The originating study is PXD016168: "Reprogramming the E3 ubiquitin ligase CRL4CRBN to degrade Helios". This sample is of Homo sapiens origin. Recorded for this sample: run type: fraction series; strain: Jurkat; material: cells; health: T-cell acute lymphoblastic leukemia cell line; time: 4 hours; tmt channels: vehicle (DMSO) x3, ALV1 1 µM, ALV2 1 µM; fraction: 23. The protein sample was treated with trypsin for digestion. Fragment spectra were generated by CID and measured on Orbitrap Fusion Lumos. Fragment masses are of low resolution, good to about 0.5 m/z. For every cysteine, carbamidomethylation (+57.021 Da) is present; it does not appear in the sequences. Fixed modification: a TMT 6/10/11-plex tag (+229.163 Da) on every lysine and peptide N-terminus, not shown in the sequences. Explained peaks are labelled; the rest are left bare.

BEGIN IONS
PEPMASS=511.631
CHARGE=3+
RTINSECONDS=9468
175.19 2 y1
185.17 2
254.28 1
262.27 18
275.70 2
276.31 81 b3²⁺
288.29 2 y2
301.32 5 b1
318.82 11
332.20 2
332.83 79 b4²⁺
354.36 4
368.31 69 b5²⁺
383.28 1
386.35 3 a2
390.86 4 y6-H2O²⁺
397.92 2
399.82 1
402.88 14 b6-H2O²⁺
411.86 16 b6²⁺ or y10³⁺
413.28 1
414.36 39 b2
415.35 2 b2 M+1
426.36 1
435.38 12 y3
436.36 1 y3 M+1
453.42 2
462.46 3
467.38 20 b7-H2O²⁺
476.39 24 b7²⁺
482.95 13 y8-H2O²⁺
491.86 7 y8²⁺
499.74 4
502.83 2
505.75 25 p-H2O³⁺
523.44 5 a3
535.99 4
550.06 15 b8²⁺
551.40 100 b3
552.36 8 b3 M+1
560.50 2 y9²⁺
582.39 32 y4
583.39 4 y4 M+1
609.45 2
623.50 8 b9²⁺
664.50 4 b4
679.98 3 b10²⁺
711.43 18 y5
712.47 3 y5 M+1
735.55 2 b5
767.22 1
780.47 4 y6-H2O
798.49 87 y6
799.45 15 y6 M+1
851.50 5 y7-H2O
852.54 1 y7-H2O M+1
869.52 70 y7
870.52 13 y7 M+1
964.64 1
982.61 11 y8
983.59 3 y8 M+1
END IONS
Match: ALHLASEFFLR
Match probability: 99%
Modified residues: only the fixed ones | Molecular formula: C70[13C]4H114N17[15N]O17 | Cleavages seen: 10 of 10 | Protein: Sister chromatid cohesion protein PDS5 homolog A (PDS5A, Q29RF7) | Protein positions: 70-80 | Precursor neutral mass: 1531.871 Da | Order taken from the database: none